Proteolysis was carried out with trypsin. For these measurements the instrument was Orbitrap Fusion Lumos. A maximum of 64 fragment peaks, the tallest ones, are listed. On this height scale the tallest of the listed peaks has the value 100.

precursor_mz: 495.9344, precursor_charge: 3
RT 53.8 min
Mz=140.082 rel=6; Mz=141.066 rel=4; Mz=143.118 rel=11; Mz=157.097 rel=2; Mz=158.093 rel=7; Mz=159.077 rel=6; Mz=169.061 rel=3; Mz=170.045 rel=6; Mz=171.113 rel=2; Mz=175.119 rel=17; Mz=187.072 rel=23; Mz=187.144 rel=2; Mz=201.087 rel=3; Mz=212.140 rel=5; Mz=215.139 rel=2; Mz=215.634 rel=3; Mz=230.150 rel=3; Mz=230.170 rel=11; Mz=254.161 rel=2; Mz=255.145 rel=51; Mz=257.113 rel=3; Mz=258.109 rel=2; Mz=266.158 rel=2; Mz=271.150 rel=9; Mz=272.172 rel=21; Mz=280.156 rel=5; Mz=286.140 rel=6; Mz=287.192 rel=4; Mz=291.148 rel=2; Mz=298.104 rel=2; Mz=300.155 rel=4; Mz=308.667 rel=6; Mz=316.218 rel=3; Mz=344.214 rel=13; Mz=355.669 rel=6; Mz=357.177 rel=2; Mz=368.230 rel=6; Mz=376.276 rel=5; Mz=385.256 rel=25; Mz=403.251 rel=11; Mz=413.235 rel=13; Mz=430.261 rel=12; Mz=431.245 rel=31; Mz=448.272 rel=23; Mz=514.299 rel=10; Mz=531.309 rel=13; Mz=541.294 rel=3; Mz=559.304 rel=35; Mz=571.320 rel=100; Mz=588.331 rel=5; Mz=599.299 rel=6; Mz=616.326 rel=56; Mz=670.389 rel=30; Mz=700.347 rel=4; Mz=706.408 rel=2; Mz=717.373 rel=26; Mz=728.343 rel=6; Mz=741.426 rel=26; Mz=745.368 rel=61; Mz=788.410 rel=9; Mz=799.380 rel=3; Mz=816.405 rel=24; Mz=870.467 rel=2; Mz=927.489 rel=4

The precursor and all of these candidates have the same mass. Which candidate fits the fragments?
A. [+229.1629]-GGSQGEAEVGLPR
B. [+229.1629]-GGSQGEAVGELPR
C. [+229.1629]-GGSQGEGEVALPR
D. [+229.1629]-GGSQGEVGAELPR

Result: B, [+229.1629]-GGSQGEAVGELPR.

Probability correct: 99%
Fragment ions:
  571.320 y(5)
  745.368 b(6)
  616.326 b(5)
  255.145 y(2)-17
  559.304 b(4)
  431.245 b(3)
  670.389 y(6)
  717.373 a(6)
  741.426 y(7)
  385.256 y(3)
  816.405 b(7)
  187.072 GE internal
  272.172 y(2)
  175.119 y(1)
  344.214 b(2)
  531.309 a(4)
  413.235 b(3)-18
  143.118 AV-28 internal
  403.251 a(3)
  230.170 intact tag
  514.299 y(4)
  788.410 a(7)
  158.093 y(1)-17
  286.140 VGE internal
  368.230 y(3)-17
  599.299 b(5)-17
  159.077 GE-28 internal
  728.343 b(6)-17
  588.331 a(5)
  927.489 y(9)
  300.155 EAV internal
  287.192 b(1)
  541.294 b(4)-18
  201.087 EA internal
  799.380 b(7)-17
  169.061 GE-18 internal
  316.218 a(2)
  357.177 GEAV internal
  870.467 y(8)
  171.113 AV internal
  157.097 VG internal
  258.109 GEA internal
  254.161 y(2)-18